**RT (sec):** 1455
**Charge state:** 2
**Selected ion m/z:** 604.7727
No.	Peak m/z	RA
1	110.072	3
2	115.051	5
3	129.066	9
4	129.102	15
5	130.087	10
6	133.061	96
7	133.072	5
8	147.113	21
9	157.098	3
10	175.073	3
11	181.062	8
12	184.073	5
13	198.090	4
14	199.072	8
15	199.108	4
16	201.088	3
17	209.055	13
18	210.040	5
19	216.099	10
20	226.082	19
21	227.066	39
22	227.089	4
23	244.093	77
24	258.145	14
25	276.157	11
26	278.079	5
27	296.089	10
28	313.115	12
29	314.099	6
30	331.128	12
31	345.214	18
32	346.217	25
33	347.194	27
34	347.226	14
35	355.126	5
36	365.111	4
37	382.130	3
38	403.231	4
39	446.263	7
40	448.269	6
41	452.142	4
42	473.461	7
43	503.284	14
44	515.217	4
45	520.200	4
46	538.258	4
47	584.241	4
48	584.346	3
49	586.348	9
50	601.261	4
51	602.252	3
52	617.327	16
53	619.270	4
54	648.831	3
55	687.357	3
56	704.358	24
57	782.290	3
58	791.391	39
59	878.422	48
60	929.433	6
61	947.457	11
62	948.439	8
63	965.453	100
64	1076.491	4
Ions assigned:
ion	m/z
y1-18	129.102
y1-17	130.087
y1	147.113
GV internal	157.098
SS internal	175.073
AE internal	201.088
a2	216.099
b2-18	226.082
b2-17	227.066
b2	244.093
y2-18	258.145
y2	276.157
b3-18	313.115
b3-17	314.099
b3	331.128
y3	347.194
y4	446.263
y5	503.284
y11-18^2	538.258
y6	617.327
y7	704.358
y8	791.391
y9	878.422
y10-18	947.457
y10-17	948.439
y10	965.453
y11-17	1076.491
Proposed peptide: DQSSSSNGVAEK
Probability correct: 99%
Modified residues: none | Formula: C46H77N15O23 | Error: -0.7 ppm | Explained intensity: 63% | Bonds covered: 10 of 11 | Precursor neutral mass: 1207.531 Da

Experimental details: Digestion of the proteins employed trypsin. Fragmentation was carried out by HCD, with Q Exactive as the instrument.